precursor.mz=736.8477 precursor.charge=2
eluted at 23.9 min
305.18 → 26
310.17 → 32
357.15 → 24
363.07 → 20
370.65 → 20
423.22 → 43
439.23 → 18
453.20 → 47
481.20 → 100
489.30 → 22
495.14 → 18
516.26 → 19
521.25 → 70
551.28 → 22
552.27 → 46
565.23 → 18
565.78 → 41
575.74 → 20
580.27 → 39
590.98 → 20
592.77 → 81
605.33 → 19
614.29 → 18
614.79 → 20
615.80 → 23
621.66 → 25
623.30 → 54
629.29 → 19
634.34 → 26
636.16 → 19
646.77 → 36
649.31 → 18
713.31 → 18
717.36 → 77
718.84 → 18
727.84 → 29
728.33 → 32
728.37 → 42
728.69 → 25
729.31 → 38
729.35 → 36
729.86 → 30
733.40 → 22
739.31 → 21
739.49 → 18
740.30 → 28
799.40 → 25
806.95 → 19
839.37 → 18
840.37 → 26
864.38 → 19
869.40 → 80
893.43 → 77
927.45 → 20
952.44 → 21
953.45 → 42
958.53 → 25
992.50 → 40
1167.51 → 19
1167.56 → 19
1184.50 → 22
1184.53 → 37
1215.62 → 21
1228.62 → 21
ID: DLN[Deamidated]HVC[Carbamidomethyl]VISETGK
Probability: 80%
Marked peaks:
  305.18 y(3)
  370.65 b(6)++
  453.20 a(4)
  481.20 b(4)
  521.25 y(5)
  580.27 b(5)
  634.34 y(6)
  727.84 precursor-H2O++
  728.33 precursor-NH3++
  733.40 y(7)
  740.30 b(6)
  839.37 b(7)
  893.43 y(8)
  952.44 b(8)
  992.50 y(9)

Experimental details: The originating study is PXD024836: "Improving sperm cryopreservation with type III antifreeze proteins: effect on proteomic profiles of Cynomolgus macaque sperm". Sample details: organism: Macaca fascicularis; material: sperm. Proteins were proteolysed with trypsin. Spectra from timsTOF Pro.